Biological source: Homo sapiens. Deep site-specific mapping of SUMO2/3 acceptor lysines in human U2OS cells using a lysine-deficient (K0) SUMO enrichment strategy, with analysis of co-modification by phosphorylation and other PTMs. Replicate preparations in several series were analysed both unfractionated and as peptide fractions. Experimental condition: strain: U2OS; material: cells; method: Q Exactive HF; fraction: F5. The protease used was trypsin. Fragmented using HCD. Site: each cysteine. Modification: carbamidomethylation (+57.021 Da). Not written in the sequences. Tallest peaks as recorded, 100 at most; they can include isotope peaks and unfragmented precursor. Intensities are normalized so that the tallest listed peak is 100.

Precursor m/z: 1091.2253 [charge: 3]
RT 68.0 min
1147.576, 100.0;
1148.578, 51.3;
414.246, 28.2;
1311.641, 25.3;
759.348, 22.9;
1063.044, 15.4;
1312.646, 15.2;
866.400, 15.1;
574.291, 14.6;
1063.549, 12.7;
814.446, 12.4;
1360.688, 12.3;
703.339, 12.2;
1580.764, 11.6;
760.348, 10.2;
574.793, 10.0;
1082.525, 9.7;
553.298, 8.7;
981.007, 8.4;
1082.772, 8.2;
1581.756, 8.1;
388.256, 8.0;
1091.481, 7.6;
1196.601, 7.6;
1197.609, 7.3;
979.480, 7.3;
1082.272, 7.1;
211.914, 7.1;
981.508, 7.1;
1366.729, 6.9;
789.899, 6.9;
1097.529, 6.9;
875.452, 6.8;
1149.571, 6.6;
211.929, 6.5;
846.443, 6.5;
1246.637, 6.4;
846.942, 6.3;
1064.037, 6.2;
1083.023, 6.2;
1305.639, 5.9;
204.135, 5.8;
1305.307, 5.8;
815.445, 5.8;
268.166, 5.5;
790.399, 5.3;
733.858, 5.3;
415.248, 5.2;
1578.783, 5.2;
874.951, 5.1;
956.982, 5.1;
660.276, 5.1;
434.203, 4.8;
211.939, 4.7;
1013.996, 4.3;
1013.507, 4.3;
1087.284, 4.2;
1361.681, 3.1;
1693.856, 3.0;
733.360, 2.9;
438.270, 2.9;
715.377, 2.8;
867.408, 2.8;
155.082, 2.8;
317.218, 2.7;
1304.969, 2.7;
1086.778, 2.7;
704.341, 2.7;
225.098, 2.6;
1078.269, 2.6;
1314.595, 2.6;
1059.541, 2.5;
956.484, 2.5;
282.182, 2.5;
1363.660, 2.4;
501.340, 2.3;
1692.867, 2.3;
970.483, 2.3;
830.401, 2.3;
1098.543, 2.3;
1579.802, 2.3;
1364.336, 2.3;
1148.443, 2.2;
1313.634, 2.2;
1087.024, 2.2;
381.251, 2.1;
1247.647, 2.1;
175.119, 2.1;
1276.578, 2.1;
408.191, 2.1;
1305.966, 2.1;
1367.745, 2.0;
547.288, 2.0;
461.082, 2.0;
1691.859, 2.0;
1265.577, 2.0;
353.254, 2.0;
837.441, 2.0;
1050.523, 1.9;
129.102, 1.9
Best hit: N(+0.98)HPFYVPLGAVDPGLLGYNVPALYSSDPAAR
Confidence in the match: confident
PTMs: deamidation on N1
Molecular formula: C152H223N37O44
Monoisotopic mass: 3270.6350 Da
Bonds covered: 18 of 30
Source protein: Atrophin-1 (ATN1, P54259)
Protein's organism: Homo sapiens
Observed mass: 3270.654 Da
Peak labels: {"155.082": "internal PG", "175.119": "y1", "225.098": "a2", "268.166": "internal PLG", "282.182": "internal PAL", "381.251": "internal PGLL", "408.191": "internal PFY", "414.246": "y4", "415.248": "y4+i", "434.203": "internal GYNV", "438.270": "internal PLGAV", "553.298": "internal PLGAVD", "574.291": "y11²⁺", "574.793": "y11²⁺+i", "660.276": "b5", "703.339": "y7", "704.341": "y7+i", "733.360": "b14²⁺", "759.348": "b6", "760.348": "b6+i", "789.899": "b15²⁺", "790.399": "b15²⁺+i", "837.441": "b16-H2O²⁺", "846.443": "b16²⁺", "846.942": "b16²⁺+i", "866.400": "y8", "867.408": "y8+i", "874.951": "b17²⁺", "875.452": "b17²⁺+i", "956.484": "b18²⁺", "956.982": "b18²⁺+i", "979.480": "y9", "981.007": "y19²⁺", "981.508": "y19²⁺+i", "1013.507": "b19²⁺", "1050.523": "y10", "1063.044": "b20²⁺", "1063.549": "b20²⁺+i", "1097.529": "b10", "1147.576": "y11", "1148.578": "y11+i", "1149.571": "y11+2i", "1196.601": "b11", "1197.609": "b11+i", "1246.637": "y12", "1247.647": "y12+i", "1311.641": "b12", "1312.646": "b12+i", "1360.688": "y13", "1361.681": "y13+i", "1363.660": "b26-NH3²⁺", "1578.783": "b15", "1580.764": "y15", "1581.756": "y15+i", "1691.859": "b16", "1692.867": "b16+i", "1693.856": "y16"}